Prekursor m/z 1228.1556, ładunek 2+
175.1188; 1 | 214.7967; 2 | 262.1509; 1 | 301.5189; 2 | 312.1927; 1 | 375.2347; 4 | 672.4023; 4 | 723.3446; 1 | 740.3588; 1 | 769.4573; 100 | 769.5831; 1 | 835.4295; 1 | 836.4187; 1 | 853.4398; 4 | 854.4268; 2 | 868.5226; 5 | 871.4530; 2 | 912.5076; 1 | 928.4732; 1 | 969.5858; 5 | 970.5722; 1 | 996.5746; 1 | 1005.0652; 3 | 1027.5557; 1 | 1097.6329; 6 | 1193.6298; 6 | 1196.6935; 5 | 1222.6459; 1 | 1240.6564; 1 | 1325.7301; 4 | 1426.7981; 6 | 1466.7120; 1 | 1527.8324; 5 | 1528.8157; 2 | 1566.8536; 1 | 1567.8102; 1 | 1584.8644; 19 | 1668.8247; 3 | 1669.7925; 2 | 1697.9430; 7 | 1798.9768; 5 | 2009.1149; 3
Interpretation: ANSSSPLTLGTTEVQTVPPTVLSR
Certainty: firm, 99%
Modifications: none
Chemical formula: C105H179N29O38
Theoretical neutral mass: 2454.2966 Da
Precursor mass error: +0.0 ppm
Protein: 5'-(N(7)-methylguanosine 5'-triphospho)-[mRNA] hydrolase (DCP1A, A0A1D5PQ74)
Residues: 521-544
Measured neutral mass: 2454.297 Da
Marked peaks: 769.4573 -> y7, 1584.8644 -> y15, 1697.9430 -> y16, 1097.6329 -> y10, 1426.7981 -> y13, 969.5858 -> y9, 1196.6935 -> y11, 868.5226 -> y8, 1798.9768 -> y17, 1527.8324 -> y14, 1325.7301 -> y12, 672.4023 -> y6, 375.2347 -> y3, 853.4398 -> b9-H2O, 1005.0652 -> y19++, 1668.8247 -> b17-H2O, 2009.1149 -> y19, 854.4268 -> b9-NH3, 871.4530 -> b9, 1567.8102 -> y15-NH3, 262.1509 -> y2, 1566.8536 -> y15-H2O, 175.1188 -> y1, 312.1927 -> PLT internal, 740.3588 -> b8-H2O, 928.4732 -> b10

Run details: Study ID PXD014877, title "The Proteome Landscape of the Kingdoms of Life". The sample: organism: Gallus gallus; fraction: high-pH fraction 7. Protease for the digest: trypsin. Acquired on Q Exactive with HCD.